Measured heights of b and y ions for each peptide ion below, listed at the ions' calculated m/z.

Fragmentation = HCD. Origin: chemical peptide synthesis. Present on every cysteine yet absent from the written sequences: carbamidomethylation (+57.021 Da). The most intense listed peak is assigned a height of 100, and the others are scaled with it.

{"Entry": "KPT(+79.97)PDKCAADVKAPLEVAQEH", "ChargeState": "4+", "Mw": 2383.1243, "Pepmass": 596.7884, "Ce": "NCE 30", "x": [156.077, 226.155, 242.611, 285.119, 292.145, 407.169, 413.178, 454.191, 461.735, 484.215, 488.230, 489.709, 497.254, 520.581, 525.228, 546.603, 558.276, 561.301, 582.741, 583.283, 589.302, 601.290, 610.835, 619.249, 632.276, 634.313, 659.995, 668.349, 696.323, 700.678, 703.867, 712.326, 731.842, 739.386, 747.344, 752.684, 819.401, 825.410, 836.910, 901.431, 922.463, 950.966, 986.484, 993.500, 1121.595, 1164.475, 1263.544], "abundance": [81, 98, 5, 26, 16, 30, 20, 26, 84, 100, 7, 32, 26, 17, 18, 10, 19, 21, 36, 87, 10, 35, 33, 26, 30, 20, 68, 26, 12, 6, 60, 79, 36, 54, 26, 14, 17, 28, 10, 29, 78, 6, 8, 34, 6, 3, 6], "annotation": ["y1", "b2", "y4 2+", "y2", "y5 2+", "b3", "y3", "b7 2+", "y8 2+", "y4", "b13 3+", "b8 2+", "y9 2+", "b14 3+", "b9 2+", "y15 3+", "b15 3+", "y10 2+", "b10 2+", "y5", "y16 3+", "b16 3+", "y11 2+", "b5", "b11 2+", "b17 3+", "y18 3+", "y12 2+", "b12 2+", "b19 3+", "y13 2+", "y6", "b13 2+", "y14 2+", "b6", "y20 3+", "y15 2+", "y7", "b15 2+", "b16 2+", "y8", "b17 2+", "b18 2+", "y9", "y10", "b10", "b11"]}

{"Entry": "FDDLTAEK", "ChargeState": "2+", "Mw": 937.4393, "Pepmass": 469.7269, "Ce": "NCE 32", "x": [147.113, 263.103, 276.155, 347.193, 378.130, 448.240, 561.324, 676.351, 791.378], "abundance": [45, 34, 28, 35, 27, 49, 32, 83, 100], "annotation": ["y1", "b2", "y2", "y3", "b3", "y4", "y5", "y6", "y7"]}

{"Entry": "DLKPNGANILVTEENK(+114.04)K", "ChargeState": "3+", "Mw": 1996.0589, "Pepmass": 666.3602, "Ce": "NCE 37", "x": [147.113, 229.118, 348.687, 389.251, 405.709, 462.251, 503.294, 625.330, 632.336, 651.357, 696.367, 761.379, 810.410, 862.427, 923.495, 961.495, 1036.579, 1074.579], "abundance": [15, 13, 3, 44, 9, 8, 36, 16, 35, 4, 31, 32, 100, 78, 40, 43, 7, 15], "annotation": ["y1", "b2", "b7 2+", "y2", "b8 2+", "b9 2+", "y3", "b6", "y4", "y10 2+", "b7", "y5", "b8", "y6", "b9", "y7", "b10", "y8"]}

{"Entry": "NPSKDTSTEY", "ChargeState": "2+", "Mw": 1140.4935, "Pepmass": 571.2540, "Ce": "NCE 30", "x": [182.081, 212.103, 299.135, 311.124, 416.196, 480.717, 514.233, 643.305, 730.337, 831.384, 843.373, 930.405, 960.427], "abundance": [100, 18, 4, 12, 4, 8, 31, 7, 9, 17, 5, 16, 20], "annotation": ["y1", "b2", "b3", "y2", "b8 2+", "b9 2+", "y9 2+", "b6", "b7", "b8", "y7", "y8", "b9"]}

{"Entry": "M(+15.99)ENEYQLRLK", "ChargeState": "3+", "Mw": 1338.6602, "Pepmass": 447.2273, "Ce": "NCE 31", "x": [147.113, 208.653, 260.197, 265.195, 277.085, 329.224, 391.128, 410.756, 416.298, 475.277, 520.171, 529.382, 532.298, 596.820, 657.441, 683.234, 820.504, 949.547], "abundance": [18, 2, 12, 22, 10, 17, 11, 44, 32, 17, 24, 100, 24, 17, 65, 2, 33, 9], "annotation": ["y1", "y3 2+", "y2", "y4 2+", "b2", "y5 2+", "b3", "y6 2+", "y3", "y7 2+", "b4", "y4", "y8 2+", "y9 2+", "y5", "b5", "y6", "y7"]}